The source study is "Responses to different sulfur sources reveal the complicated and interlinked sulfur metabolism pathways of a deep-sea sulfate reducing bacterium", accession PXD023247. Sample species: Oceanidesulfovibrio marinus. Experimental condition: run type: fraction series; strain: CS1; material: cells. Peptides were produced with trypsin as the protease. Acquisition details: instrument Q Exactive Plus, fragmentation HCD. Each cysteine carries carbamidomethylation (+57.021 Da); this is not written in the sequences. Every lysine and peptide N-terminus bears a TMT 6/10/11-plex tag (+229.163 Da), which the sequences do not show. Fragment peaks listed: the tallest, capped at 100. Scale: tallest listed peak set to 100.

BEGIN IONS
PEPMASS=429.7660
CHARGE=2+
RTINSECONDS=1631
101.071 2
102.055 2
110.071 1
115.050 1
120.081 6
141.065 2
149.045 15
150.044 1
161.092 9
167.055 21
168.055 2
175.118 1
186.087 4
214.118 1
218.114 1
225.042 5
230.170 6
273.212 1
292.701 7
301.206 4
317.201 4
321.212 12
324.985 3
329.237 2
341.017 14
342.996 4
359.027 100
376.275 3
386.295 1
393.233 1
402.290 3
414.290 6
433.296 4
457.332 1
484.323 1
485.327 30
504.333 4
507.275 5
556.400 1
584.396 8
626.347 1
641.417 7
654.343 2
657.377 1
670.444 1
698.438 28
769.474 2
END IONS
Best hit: ALAVGGAA [firm, 99%]
Mods: only the fixed ones
Calculated monoisotopic mass: 857.5174 Da
Error: +0.1 ppm
Bond coverage: 7 of 7
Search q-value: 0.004
Peak assignments:
161.092 y2
186.087 GGA internal
214.118 VGG internal
218.114 y3
230.170 cleaved tag
273.212 a1
301.206 b1
386.295 a2
414.290 b2
457.332 a3
485.327 b3
556.400 a4
584.396 b4
641.417 b5
670.444 a6
698.438 b6
769.474 b7